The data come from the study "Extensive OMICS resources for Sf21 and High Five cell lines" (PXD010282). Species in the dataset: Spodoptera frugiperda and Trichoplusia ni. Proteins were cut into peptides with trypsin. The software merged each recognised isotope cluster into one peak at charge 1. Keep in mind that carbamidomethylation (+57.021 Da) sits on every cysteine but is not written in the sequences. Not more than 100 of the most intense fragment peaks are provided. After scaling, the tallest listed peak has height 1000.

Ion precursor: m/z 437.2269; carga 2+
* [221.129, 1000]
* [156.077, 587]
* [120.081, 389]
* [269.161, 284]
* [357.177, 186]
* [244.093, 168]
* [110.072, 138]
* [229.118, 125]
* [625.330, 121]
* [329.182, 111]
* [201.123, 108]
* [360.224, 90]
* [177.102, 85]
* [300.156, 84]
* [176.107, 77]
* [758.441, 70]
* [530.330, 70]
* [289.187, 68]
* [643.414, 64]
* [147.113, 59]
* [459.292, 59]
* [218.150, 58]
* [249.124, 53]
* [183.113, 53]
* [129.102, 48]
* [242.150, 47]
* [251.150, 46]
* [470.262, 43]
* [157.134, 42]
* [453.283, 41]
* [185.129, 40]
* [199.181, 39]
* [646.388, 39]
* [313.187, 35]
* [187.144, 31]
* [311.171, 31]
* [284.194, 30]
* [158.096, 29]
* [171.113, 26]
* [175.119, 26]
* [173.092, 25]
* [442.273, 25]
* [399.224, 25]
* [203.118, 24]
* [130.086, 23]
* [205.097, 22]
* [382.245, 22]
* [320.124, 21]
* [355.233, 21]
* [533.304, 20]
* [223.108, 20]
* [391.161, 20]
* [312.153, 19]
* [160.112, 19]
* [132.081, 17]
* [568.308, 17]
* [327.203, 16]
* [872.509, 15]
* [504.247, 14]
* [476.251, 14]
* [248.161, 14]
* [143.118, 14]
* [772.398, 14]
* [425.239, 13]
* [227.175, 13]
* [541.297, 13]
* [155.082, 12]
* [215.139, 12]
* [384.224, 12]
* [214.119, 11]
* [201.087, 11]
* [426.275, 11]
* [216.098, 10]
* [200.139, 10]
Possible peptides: {"TFGDAIIH": 0.99}
Mods: none
Chemical formula: C40H60N10O12
Mass error: +0.0 ppm
Cleavages seen: 7 of 7
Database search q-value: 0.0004
Measured neutral mass: 872.439 Da
Order not fixed by the main ion series: none
Assignments: {"immonium H": 110.07, "immonium F": 120.08, "y1": 156.08, "int AI-CO": 157.13, "int FG-CO": 177.10, "int AI": 185.13, "int II-CO": 199.18, "int FG": 205.10, "a2": 221.13, "int II": 227.18, "int GDA": 244.09, "b2": 249.12, "y2-H2O": 251.15, "y2": 269.16, "int DAI": 300.16, "int FGD": 320.12, "int GDAI": 357.18, "y3": 382.25, "int FGDA": 391.16, "y4": 453.28, "y5": 568.31, "y6": 625.33, "y7": 772.40}